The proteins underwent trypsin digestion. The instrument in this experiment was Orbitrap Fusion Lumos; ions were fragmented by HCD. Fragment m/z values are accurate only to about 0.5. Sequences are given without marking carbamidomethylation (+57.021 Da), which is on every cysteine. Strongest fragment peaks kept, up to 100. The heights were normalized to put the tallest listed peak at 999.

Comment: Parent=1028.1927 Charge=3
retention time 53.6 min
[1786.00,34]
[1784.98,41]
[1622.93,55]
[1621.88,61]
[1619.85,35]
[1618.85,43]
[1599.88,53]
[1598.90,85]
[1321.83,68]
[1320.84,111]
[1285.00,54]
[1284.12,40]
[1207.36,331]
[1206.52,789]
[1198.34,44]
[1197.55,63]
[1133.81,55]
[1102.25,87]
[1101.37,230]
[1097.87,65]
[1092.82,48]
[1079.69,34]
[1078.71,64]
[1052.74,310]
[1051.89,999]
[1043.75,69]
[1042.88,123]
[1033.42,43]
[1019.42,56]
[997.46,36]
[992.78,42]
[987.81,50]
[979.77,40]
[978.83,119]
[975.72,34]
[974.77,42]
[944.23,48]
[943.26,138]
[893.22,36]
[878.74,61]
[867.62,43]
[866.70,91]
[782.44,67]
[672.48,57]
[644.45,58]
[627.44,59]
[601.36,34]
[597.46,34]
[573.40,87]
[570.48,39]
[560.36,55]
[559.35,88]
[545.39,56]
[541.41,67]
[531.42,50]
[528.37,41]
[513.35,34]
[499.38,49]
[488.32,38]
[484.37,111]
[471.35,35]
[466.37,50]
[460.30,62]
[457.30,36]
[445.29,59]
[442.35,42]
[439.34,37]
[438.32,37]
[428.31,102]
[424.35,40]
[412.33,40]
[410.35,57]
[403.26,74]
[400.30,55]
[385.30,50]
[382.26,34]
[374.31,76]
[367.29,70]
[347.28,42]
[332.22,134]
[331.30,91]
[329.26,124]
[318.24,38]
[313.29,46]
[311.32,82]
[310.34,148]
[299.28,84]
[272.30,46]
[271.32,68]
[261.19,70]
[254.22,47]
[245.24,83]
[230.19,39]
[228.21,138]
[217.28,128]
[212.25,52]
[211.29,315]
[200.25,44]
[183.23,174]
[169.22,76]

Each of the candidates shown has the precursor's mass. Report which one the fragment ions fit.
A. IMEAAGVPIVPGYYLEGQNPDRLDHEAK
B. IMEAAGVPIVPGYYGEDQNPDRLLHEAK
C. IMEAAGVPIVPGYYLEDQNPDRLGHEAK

B

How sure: 0.99
Ion assignments: 200.25 -> y2-H2O | 217.28 -> a2 | 228.21 -> b2-NH3 | 245.24 -> b2 | 299.28 -> y5++ | 329.26 -> y3-H2O | 347.28 -> y3 | 374.31 -> b3 | 445.29 -> b4 | 466.37 -> y4-H2O | 484.37 -> y4 | 573.40 -> b6 | 597.46 -> y5 | 672.48 -> b7 | 866.70 -> y7 | 867.62 -> y7 M+1 | 893.22 -> y15++ | 974.77 -> y16++ | 1042.88 -> b20-H2O++ or y18-H2O++ | 1051.89 -> y18++ or b20++ | 1101.37 -> y19++ | 1206.52 -> y21++ | 1320.84 -> y11 | 1321.83 -> y11 M+1 | 1621.88 -> y14 | 1622.93 -> y14 M+1 | 1784.98 -> y15 | 1786.00 -> y15 M+1